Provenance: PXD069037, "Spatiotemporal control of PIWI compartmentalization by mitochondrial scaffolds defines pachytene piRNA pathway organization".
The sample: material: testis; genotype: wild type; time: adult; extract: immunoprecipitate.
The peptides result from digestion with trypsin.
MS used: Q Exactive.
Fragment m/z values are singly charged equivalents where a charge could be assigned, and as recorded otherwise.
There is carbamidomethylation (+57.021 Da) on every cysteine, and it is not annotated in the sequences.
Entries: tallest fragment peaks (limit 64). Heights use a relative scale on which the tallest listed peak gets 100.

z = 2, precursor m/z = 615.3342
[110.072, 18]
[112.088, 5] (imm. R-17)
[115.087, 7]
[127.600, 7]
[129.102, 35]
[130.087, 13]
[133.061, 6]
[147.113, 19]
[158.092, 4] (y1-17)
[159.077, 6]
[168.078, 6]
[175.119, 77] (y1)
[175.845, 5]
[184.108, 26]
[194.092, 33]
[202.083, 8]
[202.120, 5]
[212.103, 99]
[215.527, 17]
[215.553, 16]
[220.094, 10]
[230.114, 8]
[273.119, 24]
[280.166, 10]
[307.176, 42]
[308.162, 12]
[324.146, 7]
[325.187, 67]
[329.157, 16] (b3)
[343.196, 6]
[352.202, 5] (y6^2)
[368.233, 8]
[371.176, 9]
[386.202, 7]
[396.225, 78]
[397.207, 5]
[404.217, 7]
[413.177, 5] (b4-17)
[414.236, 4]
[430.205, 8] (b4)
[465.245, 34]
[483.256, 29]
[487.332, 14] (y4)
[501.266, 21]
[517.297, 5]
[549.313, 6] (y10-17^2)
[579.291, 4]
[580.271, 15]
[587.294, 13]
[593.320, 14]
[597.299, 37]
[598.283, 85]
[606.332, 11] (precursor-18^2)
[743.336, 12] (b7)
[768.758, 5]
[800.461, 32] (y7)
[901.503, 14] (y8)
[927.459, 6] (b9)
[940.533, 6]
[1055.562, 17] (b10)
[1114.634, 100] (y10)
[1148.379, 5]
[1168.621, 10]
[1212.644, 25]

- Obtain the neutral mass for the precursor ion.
  1228.654 Da, where the mass equals 2 times (m/z − 1.00728).

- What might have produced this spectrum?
  - DGRTPSEIAKR (confidence 99%)